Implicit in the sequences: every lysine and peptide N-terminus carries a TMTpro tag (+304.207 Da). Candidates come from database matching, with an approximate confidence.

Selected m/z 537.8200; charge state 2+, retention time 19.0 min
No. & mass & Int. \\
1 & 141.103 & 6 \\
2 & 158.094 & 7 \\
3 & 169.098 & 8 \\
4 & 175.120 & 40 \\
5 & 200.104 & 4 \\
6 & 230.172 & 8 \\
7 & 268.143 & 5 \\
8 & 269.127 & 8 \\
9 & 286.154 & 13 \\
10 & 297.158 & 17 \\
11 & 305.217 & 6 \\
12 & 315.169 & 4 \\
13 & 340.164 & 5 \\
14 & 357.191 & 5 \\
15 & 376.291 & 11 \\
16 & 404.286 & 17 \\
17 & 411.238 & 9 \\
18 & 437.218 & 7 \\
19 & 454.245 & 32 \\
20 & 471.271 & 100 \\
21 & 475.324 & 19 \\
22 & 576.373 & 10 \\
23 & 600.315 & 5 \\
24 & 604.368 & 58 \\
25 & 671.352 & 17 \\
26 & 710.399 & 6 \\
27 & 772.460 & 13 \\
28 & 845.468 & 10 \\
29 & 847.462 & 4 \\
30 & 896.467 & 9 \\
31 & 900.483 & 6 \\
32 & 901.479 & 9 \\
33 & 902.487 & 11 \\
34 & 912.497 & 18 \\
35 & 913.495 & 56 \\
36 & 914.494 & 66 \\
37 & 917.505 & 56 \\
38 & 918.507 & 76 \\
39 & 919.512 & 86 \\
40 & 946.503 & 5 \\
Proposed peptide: VAEPAQR
Est. probability: 0.99
Could also be: n/a
Chemical formula: C40[13C]7H80N12[15N]2O14; Theoretical neutral mass: 1073.6154 Da; Intensity explained: 45%; Cleavages seen: 5 of 6; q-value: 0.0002; Species: Mus musculus; Precursor neutral mass: 1073.625 Da
Fragment assignments: y1 = 175.12 | y4 = 471.27 | y5 = 600.32 | y6 = 671.35 | b1 = 404.29 | b2 = 475.32 | b3 = 604.37 | b5 = 772.46 | y1-17 = 158.09 | y2-17 = 286.15 | y3-17 = 357.19 | y4-17 = 454.25 | a1 = 376.29 | a3 = 576.37 | internal PA-28 = 141.10 | internal PA = 169.10 | internal AQ = 200.10 | internal PAQ = 297.16 | whole tag = 305.22

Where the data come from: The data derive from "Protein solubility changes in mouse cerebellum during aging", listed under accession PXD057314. Biological source: Mus musculus. Recorded for this sample: run type: fraction series; material: cerebellum; fraction: 42. Digestion of the proteins employed trypsin. Mass spectrometer Orbitrap Exploris 480, fragmentation HCD.